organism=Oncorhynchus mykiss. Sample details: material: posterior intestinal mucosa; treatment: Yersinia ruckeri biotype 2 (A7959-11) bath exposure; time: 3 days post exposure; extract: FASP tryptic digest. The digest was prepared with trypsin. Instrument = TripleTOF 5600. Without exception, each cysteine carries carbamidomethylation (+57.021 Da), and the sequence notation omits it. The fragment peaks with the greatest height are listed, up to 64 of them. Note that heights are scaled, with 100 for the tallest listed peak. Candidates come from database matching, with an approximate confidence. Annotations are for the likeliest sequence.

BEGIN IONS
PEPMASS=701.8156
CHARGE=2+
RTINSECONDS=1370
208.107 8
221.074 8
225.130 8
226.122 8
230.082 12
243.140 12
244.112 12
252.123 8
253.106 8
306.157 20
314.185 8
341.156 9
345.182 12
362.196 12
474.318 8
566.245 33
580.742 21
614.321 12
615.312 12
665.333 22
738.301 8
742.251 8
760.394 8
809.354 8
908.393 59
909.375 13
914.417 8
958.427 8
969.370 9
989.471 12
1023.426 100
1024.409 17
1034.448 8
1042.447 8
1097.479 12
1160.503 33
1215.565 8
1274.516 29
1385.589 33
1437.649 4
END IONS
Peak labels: {"226.122": "b2-NH3", "306.157": "y2", "362.196": "b3-H2O", "566.245": "y4", "580.742": "y9²⁺", "908.393": "y7", "1023.426": "y8", "1097.479": "b9", "1160.503": "y9", "1274.516": "y10"}
Peptide matches:
1) KNHDNEVMEMR (firm, 99%)
Modified residues: none
Chemical formula: C55H91N19O20S2
Precursor error: +2.7 ppm
Share of listed intensity explained: 50%
Cleavages seen: 6 of 10